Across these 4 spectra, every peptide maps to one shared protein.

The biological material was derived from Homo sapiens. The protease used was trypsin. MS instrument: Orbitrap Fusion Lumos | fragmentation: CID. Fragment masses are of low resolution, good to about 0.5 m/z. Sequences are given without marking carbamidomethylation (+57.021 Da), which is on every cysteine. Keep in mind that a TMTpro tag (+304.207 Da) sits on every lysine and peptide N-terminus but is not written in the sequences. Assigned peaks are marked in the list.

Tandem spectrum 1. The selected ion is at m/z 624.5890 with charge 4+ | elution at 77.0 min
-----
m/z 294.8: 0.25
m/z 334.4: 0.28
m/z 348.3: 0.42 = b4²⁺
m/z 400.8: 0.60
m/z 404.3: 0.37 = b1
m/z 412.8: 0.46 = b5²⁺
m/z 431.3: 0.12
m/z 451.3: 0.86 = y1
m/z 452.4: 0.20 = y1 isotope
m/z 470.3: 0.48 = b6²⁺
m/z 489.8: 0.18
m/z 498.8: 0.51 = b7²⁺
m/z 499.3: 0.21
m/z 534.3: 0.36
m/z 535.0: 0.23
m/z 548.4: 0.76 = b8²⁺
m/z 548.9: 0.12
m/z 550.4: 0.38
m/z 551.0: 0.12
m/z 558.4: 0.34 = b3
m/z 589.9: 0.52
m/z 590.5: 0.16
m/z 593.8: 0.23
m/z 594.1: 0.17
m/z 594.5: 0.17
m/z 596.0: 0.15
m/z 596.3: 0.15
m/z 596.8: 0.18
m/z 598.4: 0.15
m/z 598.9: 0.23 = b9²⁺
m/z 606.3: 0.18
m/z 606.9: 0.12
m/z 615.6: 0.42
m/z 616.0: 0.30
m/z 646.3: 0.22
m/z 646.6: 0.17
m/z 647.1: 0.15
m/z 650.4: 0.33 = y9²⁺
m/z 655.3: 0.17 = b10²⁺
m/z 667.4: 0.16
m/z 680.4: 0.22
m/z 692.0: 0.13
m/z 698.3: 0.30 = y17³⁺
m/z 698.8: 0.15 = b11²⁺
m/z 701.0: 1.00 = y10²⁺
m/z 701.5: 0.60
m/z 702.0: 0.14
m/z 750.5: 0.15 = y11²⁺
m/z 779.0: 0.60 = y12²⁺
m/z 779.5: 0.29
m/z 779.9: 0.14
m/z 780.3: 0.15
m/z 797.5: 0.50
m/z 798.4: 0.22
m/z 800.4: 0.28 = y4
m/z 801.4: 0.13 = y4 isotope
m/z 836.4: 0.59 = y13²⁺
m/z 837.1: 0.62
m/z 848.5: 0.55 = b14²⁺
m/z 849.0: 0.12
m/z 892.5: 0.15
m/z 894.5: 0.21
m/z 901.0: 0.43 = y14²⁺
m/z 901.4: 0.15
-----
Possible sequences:
* VPGHEDGVTISGLEPDHK (confidence 99%)

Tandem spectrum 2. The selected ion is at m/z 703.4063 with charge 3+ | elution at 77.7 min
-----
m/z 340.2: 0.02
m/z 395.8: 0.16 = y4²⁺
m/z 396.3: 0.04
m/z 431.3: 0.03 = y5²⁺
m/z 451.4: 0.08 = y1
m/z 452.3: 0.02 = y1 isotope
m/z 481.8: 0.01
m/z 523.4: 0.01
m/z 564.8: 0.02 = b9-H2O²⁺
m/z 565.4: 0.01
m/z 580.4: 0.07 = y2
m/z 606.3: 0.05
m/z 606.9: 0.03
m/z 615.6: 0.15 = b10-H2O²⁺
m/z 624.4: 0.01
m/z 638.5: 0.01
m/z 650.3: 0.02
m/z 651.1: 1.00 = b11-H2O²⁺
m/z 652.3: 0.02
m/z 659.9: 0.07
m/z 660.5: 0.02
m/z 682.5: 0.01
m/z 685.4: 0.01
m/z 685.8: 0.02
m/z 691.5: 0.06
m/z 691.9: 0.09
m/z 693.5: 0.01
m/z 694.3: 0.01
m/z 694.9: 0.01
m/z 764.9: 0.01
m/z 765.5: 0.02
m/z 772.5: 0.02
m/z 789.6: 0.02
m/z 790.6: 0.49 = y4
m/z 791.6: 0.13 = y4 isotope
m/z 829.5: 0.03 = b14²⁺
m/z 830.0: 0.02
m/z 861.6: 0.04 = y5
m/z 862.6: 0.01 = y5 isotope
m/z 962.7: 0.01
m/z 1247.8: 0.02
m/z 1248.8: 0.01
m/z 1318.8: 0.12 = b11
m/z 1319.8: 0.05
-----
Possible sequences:
* LGPISADSTTAPLEK (confidence 99%)

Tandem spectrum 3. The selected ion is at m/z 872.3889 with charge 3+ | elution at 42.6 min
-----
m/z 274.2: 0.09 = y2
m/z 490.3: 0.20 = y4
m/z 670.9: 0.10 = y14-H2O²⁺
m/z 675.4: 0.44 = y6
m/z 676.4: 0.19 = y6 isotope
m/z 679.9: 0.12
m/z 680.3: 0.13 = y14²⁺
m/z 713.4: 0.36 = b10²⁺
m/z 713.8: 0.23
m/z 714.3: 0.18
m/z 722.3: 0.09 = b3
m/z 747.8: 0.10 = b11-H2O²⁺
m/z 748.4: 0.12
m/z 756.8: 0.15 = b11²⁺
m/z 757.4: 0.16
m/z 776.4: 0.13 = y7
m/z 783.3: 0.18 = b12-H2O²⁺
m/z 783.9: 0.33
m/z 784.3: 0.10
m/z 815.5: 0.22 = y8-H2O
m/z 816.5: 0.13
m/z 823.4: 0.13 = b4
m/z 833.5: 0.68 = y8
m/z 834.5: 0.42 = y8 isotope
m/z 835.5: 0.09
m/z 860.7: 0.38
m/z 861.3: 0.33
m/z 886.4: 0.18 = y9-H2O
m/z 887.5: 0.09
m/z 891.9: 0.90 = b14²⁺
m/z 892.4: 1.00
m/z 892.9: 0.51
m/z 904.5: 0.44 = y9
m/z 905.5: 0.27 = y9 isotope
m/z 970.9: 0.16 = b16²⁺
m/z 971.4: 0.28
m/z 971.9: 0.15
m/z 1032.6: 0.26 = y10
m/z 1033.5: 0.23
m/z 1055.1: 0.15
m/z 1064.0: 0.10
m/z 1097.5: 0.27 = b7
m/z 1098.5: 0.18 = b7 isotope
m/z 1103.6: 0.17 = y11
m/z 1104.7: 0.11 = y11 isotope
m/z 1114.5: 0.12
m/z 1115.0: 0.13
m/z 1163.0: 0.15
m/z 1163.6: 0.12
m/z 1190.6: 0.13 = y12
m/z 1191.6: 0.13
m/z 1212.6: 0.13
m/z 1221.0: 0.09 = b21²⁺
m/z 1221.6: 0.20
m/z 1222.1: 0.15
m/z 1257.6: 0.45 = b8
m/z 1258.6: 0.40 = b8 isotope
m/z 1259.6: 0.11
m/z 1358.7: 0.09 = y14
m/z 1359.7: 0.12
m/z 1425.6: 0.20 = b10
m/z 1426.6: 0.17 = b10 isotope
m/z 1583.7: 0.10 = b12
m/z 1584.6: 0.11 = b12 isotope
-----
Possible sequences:
* EQCTGGCCPASAQAGTGQTDVR (confidence 99%)

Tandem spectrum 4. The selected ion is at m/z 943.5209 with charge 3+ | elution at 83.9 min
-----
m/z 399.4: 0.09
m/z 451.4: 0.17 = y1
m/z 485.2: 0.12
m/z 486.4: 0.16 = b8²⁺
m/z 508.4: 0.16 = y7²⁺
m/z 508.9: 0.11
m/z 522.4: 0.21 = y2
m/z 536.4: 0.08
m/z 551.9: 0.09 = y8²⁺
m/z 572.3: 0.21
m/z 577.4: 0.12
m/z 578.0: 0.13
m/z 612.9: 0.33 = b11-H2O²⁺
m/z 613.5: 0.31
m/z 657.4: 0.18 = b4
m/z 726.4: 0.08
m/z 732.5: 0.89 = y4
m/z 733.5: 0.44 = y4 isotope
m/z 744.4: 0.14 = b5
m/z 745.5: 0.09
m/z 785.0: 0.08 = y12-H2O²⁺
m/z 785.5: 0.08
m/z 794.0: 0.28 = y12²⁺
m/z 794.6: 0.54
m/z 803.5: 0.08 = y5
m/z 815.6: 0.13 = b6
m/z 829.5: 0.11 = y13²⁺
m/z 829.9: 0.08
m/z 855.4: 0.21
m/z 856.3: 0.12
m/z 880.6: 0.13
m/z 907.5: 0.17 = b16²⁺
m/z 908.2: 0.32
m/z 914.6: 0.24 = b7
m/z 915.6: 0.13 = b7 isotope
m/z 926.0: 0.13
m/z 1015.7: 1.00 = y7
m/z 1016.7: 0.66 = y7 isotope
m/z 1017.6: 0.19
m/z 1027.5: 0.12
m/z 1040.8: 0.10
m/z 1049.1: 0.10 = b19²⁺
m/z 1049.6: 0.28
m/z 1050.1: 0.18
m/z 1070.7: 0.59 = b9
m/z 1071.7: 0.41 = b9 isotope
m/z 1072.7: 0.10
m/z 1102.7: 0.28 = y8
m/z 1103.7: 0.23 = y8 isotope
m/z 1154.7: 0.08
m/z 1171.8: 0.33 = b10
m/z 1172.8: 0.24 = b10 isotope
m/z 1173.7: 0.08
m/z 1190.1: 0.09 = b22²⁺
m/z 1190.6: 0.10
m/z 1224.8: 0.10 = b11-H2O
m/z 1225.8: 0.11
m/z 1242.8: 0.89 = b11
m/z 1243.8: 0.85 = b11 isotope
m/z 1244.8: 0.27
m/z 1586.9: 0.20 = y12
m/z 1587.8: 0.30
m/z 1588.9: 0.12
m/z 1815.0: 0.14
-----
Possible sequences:
* VGPVSAVGVTAPEEESPDAPLAK (confidence 99%)

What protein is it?
Tenascin-X (TNXB, P22105).